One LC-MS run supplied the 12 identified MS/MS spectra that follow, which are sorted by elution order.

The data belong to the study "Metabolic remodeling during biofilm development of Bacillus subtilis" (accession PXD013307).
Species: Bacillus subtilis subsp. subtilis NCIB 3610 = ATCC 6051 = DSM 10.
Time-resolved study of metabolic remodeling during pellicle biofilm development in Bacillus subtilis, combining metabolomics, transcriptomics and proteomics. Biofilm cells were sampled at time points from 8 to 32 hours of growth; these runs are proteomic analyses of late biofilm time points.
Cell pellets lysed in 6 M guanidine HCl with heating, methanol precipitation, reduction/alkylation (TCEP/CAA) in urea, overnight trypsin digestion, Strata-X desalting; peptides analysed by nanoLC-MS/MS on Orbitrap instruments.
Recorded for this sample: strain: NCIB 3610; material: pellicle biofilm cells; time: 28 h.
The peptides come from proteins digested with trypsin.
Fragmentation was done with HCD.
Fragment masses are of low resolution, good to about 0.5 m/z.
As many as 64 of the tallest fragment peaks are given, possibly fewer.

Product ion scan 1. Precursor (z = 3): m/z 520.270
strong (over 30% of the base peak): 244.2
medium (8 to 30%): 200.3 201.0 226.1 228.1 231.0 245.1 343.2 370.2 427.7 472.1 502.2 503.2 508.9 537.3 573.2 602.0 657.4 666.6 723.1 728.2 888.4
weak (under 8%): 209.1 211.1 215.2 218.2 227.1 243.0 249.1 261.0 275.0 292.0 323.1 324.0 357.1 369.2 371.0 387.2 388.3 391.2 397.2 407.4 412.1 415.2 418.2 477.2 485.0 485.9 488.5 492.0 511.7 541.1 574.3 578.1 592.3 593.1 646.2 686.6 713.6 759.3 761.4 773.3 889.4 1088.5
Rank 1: NLEEGKDSITEVPK [near certain]
Fragment annotation: [(244.2, "y2 +PK"), (343.2, "y3 +V"), (472.1, "y4 +E"), (573.2, "y5 +T"), (773.3, "y7 +SI"), (387.2, "y7 2+"), (888.4, "y8 +D"), (508.9, "y9 2+ +K"), (537.3, "y10 2+ +G"), (602.0, "y11 2+ +E"), (666.6, "y12 2+ +E"), (723.1, "y13 2+ +L"), (228.1, "b2 +NL"), (357.1, "b3 +E"), (226.1, "y2-H2O"), (657.4, "y12-H2O 2+"), (211.1, "b2-NH3"), (574.3, "y5 13C"), (889.4, "y8 13C")]

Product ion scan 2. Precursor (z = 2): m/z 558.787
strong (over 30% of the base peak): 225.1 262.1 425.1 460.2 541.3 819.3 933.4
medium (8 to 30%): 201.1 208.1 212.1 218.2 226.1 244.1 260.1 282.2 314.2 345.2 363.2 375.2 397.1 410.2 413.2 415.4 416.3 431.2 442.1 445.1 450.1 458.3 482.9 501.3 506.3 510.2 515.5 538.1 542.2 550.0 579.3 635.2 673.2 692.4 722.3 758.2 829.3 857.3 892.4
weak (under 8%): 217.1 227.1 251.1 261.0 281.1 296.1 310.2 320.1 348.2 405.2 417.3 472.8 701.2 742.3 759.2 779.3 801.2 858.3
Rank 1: DGDHIYGVIK [near certain]
Fragment annotation: [(260.1, "y2 +IK"), (579.3, "y5 +YGV"), (692.4, "y6 +I"), (415.4, "y7 2+ +H"), (472.8, "y8 2+ +D"), (501.3, "y9 2+ +G"), (425.1, "b4"), (538.1, "b5 +I"), (701.2, "b6 +Y"), (758.2, "b7 +G"), (857.3, "b8 +V"), (397.1, "a4"), (510.2, "a5"), (673.2, "a6"), (829.3, "y7 or a8"), (759.2, "b7 13C"), (858.3, "b8 13C")]

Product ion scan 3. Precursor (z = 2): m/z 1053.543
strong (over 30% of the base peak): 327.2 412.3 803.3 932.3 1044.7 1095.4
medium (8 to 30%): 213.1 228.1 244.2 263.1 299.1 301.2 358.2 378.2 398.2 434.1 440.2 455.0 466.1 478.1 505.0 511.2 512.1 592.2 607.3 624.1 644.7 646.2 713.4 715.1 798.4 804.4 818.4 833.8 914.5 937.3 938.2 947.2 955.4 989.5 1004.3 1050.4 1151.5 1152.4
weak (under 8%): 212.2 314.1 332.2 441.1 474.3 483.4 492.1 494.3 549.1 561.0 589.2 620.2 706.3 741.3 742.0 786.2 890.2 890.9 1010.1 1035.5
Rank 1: VLNIAIGHHTLGC(cam)IESSER [near certain]
Fragment annotation: [(478.1, "y4"), (937.3, "y8"), (1050.4, "y9 +L"), (1151.5, "y10 +T"), (644.7, "y11 2+ +H"), (713.4, "y12 2+ +H"), (798.4, "y14 2+ +IG"), (833.8, "y15 2+ +A"), (890.9, "y16 2+ +I"), (213.1, "b2 +VL"), (327.2, "b3 +N"), (440.2, "b4 +I"), (511.2, "b5 +A"), (818.4, "b8 +IGH"), (955.4, "b9 +H"), (589.2, "y5-H2O"), (494.3, "b5-NH3"), (299.1, "a3"), (412.3, "a4"), (483.4, "a5"), (607.3, "b6-NH3 or y5"), (1044.7, "prec-H2O 2+"), (512.1, "b5 13C"), (938.2, "y8 13C")]

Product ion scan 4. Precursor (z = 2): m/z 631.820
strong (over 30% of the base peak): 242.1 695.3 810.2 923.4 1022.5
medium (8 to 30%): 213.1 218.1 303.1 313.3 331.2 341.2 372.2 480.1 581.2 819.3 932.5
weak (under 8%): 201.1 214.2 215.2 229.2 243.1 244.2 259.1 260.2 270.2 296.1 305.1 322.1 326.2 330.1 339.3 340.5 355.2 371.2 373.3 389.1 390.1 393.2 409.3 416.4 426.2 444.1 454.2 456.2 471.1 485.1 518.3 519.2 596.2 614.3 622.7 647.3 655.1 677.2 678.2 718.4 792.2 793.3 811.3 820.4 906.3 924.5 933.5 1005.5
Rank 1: C(cam)GILTAEEELK [very likely]
Fragment annotation: [(260.2, "y2 +LK"), (518.3, "y4 +EE"), (647.3, "y5 +E"), (718.4, "y6 +A"), (819.3, "y7 +T"), (932.5, "y8 +L"), (218.1, "b2 +C(cam)G"), (331.2, "b3 +I"), (444.1, "b4 +L"), (242.1, "y2-H2O"), (371.2, "y3-H2O"), (372.2, "y3-NH3"), (426.2, "b4-H2O"), (303.1, "a3"), (373.3, "y3-NH3 13C"), (820.4, "y7 13C"), (933.5, "y8 13C")]

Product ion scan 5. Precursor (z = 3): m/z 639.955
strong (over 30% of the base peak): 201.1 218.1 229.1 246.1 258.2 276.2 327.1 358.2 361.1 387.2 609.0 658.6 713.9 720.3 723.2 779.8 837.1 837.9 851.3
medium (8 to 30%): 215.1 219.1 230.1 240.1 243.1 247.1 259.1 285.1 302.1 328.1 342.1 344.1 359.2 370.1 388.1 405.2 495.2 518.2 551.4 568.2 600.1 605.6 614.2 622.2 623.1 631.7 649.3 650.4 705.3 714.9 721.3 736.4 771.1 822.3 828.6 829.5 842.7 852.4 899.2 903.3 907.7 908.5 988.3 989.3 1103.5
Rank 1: NMDLEVNNHMAMLEEK [near certain]
Fragment annotation: [(276.2, "y2 +EK"), (405.2, "y3 +E"), (518.2, "y4 +L"), (649.3, "y5 +M"), (720.3, "y6 +A"), (851.3, "y7 +M"), (988.3, "y8 +H"), (495.2, "y8 2+"), (609.0, "y10 2+ +NN"), (658.6, "y11 2+ +V"), (723.2, "y12 2+ +E"), (779.8, "y13 2+ +L"), (837.1, "y14 2+ +D"), (246.1, "b2 +NM"), (361.1, "b3 +D"), (822.3, "b14 2+"), (344.1, "b3-NH3"), (218.1, "a2"), (600.1, "b10 2+ or y10-H2O 2+"), (721.3, "y6 13C"), (852.4, "y7 13C")]

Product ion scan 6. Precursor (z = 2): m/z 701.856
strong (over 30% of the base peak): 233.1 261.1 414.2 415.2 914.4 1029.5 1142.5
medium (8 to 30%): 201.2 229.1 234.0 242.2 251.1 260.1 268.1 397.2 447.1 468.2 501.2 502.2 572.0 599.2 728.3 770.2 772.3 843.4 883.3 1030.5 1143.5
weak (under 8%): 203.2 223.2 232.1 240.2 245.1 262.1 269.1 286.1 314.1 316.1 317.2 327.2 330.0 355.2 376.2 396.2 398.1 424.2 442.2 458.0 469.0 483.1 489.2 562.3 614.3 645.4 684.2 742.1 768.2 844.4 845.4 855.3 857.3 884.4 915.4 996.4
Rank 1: LFLDGEEMAHIK [near certain]
Fragment annotation: [(260.1, "y2 +IK"), (397.2, "y3 +H"), (468.2, "y4 +A"), (599.2, "y5 +M"), (728.3, "y6 +E"), (857.3, "y7 +E"), (914.4, "y8 +G"), (1029.5, "y9 +D"), (1142.5, "y10 +L"), (572.0, "y10 2+"), (645.4, "y11 2+ +F"), (261.1, "b2 +LF"), (489.2, "b4 +LD"), (1143.5, "b10"), (242.2, "y2-H2O"), (233.1, "a2"), (398.1, "y3 13C"), (915.4, "y8 13C"), (1030.5, "y9 13C")]

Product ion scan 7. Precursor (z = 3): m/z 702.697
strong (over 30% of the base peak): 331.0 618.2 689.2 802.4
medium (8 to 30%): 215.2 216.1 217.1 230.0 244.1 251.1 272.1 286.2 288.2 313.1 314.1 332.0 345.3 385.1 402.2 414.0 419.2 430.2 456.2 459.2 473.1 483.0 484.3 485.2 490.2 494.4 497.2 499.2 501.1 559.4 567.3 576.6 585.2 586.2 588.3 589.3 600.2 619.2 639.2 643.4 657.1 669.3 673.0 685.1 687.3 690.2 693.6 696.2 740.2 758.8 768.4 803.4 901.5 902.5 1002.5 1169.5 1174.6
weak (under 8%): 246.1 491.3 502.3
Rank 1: TIENQSGQATIEFVSGPVTK [very likely]
Fragment annotation: [(588.3, "y6"), (687.3, "y7 +V"), (689.2, "y13 2+"), (215.2, "b2 +TI")]

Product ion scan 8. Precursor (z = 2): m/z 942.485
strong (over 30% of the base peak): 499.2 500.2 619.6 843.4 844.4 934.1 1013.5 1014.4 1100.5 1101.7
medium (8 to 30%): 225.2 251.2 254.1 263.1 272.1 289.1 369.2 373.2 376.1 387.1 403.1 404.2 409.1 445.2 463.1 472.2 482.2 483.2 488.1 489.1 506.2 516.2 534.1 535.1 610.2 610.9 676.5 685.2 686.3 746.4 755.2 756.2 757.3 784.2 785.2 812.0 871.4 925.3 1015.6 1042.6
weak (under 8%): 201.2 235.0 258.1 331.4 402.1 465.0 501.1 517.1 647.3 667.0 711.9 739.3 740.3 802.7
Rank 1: FDLSALHSAVSAGEPLNR [near certain]
Fragment annotation: [(289.1, "y2 +NR"), (402.1, "y3 +L"), (499.2, "y4 +P"), (685.2, "y6 +GE"), (756.2, "y7 +A"), (843.4, "y8 +S"), (1013.5, "y10 +AV"), (1100.5, "y11 +S"), (263.1, "b2 +FD"), (376.1, "b3 +L"), (463.1, "b4 +S"), (534.1, "b5 +A"), (647.3, "b6 +L"), (784.2, "b7 +H"), (871.4, "b8 +S"), (482.2, "y4-NH3"), (739.3, "y7-NH3"), (445.2, "b4-H2O"), (516.2, "b5-H2O"), (235.0, "a2"), (506.2, "a5"), (610.2, "y5-H2O or y12-H2O 2+"), (483.2, "y4-NH3 13C"), (500.2, "y4 13C"), (517.1, "b5-H2O 13C"), (535.1, "b5 13C")]

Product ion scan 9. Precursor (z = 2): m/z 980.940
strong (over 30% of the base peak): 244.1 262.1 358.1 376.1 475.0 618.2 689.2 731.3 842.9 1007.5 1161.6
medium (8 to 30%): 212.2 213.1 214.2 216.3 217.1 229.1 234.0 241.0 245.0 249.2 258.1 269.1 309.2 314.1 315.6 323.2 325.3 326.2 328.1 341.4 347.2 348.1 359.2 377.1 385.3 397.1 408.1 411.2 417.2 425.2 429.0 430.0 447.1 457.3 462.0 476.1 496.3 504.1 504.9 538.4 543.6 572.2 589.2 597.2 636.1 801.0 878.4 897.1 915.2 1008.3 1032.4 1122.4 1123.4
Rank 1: C(cam)TNVNYSDEFINSLER [near certain]
Fragment annotation: [(417.2, "y3 +LER"), (504.1, "y4 +S"), (618.2, "y5 +N"), (731.3, "y6 +I"), (878.4, "y7 +F"), (1007.5, "y8 +E"), (1122.4, "y9 +D"), (262.1, "b2 +C(cam)T"), (376.1, "b3 +N"), (475.0, "b4 +V"), (589.2, "b5 +N"), (244.1, "b2-H2O"), (358.1, "b3-H2O"), (457.3, "b4-H2O"), (572.2, "b5-NH3"), (234.0, "a2"), (447.1, "a4"), (377.1, "b3 13C"), (476.1, "b4 13C"), (1008.3, "y8 13C"), (1123.4, "y9 13C")]

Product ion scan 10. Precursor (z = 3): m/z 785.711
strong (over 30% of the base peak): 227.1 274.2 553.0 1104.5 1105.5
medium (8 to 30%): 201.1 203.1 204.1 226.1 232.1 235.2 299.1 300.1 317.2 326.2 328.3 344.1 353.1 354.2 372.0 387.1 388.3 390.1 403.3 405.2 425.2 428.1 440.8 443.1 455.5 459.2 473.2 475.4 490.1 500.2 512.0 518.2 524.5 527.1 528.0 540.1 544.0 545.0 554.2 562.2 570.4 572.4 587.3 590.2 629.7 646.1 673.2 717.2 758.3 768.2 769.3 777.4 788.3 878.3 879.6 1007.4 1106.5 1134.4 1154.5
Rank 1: GGTGVAFSWEC(cam)VPEYQQAAIGK [near certain]
Fragment annotation: [(204.1, "y2 +GK"), (317.2, "y3 +I"), (459.2, "y5 +AA"), (587.3, "y6 +Q"), (878.3, "y8 +YQ"), (1007.4, "y9 +E"), (1104.5, "y10 +P"), (553.0, "y10 2+"), (443.1, "b6"), (590.2, "b7 +F"), (299.1, "y3-H2O"), (300.1, "y3-NH3"), (425.2, "b6-H2O"), (1134.4, "b11-H2O"), (344.1, "a5"), (562.2, "a7"), (1105.5, "y10 13C")]

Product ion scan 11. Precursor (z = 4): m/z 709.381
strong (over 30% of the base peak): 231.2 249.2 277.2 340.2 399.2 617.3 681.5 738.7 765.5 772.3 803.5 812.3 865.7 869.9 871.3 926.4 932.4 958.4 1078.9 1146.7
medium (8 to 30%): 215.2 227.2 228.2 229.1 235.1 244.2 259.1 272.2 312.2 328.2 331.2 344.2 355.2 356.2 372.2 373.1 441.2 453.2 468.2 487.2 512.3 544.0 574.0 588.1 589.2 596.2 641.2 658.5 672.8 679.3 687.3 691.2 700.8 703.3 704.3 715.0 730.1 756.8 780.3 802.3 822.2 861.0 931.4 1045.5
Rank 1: LLPNQLPDDVSITLIDRNPYHC(cam)LK [very likely]
Fragment annotation: [(931.4, "y7"), (658.5, "y10 2+ +IDR"), (715.0, "y11 2+ +L"), (765.5, "y12 2+ +T"), (822.2, "y13 2+ +I"), (865.7, "y14 2+ +S"), (687.3, "y17 3+ +DDV"), (1078.9, "y18 2+ +P"), (227.2, "b2 +LL"), (679.3, "b6"), (703.3, "y5-NH3")]

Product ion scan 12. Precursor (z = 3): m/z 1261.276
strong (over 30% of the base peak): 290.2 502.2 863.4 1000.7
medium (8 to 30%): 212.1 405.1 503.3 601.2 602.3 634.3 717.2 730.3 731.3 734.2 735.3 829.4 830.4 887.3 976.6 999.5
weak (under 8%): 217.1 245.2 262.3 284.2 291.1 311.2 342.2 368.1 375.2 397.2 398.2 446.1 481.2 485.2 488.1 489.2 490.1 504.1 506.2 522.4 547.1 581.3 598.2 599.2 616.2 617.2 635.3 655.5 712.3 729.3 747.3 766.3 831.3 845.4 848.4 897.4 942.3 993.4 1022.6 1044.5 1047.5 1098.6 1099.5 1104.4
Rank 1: STLFNAITQAGAESANYPFC(cam)TIDPNVGIVEVPDDR [very likely]
Fragment annotation: [(290.2, "y2 +DR"), (405.1, "y3 +D"), (502.2, "y4 +P"), (601.2, "y5 +V"), (730.3, "y6 +E"), (829.4, "y7 +V"), (999.5, "y9 +GI"), (1098.6, "y10 +V"), (634.3, "b6"), (747.3, "b7 +I"), (848.4, "b8 +T"), (1047.5, "b10 +QA"), (485.2, "y4-NH3"), (712.3, "y6-H2O"), (284.2, "b3-H2O"), (503.3, "y4 13C"), (635.3, "b6 13C"), (731.3, "y6 13C")]